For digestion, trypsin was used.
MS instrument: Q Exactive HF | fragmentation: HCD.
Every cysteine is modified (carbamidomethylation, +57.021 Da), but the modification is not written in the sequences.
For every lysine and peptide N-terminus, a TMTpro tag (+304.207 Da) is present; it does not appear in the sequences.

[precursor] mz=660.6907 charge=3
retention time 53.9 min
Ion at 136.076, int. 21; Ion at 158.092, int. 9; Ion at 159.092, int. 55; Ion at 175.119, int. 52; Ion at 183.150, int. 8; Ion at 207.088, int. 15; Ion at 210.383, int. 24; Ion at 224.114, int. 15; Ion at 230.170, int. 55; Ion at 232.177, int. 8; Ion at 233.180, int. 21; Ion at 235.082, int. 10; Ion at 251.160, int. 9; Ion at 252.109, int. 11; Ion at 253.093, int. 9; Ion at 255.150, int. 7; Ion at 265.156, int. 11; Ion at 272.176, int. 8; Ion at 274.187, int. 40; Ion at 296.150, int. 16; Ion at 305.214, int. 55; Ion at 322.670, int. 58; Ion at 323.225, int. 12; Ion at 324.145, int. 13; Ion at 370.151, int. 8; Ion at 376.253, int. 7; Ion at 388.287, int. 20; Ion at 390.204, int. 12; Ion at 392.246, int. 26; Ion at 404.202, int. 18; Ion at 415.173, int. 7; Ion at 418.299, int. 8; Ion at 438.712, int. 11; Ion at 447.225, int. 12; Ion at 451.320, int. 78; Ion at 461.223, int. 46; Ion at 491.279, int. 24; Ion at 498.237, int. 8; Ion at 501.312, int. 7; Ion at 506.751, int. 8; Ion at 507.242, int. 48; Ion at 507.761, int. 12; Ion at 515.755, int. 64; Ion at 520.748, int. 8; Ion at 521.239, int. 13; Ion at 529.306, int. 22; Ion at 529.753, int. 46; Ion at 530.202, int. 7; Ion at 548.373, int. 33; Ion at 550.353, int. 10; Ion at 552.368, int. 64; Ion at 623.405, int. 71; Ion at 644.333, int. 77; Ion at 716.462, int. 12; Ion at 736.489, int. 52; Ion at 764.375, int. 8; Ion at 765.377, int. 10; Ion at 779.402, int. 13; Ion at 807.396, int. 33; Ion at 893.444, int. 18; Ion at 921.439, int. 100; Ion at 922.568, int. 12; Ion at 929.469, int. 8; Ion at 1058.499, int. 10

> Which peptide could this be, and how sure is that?
SHDYNHWLATK
Confidence: very high
Also possible: nothing close

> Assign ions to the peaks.
451.320 -> y1; 552.368 -> y2; 623.405 -> y3; 736.489 -> y4; 922.568 -> y5; 392.246 -> b1; 529.306 -> b2; 265.156 -> b2++; 644.333 -> b3; 322.670 -> b3++; 807.396 -> b4; 404.202 -> b4++; 921.439 -> b5; 461.223 -> b5++; 1058.499 -> b6; 529.753 -> b6++; 765.377 -> b10++; 520.748 -> b6-H2O++; 521.239 -> b6-NH3++; 501.312 -> a2; 779.402 -> a4; 893.444 -> a5; 224.114 -> NH-CO internal; 252.109 -> NH internal; 253.093 -> HD internal; 296.150 -> HW-CO internal; 324.145 -> HW internal; 415.173 -> YNH internal; 530.202 -> HDYN internal; 136.076 -> Imm-Y; 159.092 -> Imm-W; 305.214 -> tag ion

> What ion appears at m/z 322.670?
m/z 322.670: b3++, the first 3 residues (SHD), charge 2+.

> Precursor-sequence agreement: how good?
Calc. m/z 660.6910, error -0.4 ppm.

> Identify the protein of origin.
Carbamoyl-phosphate synthase [ammonia], mitochondrial (Cps1, P07756), residues 137 to 147.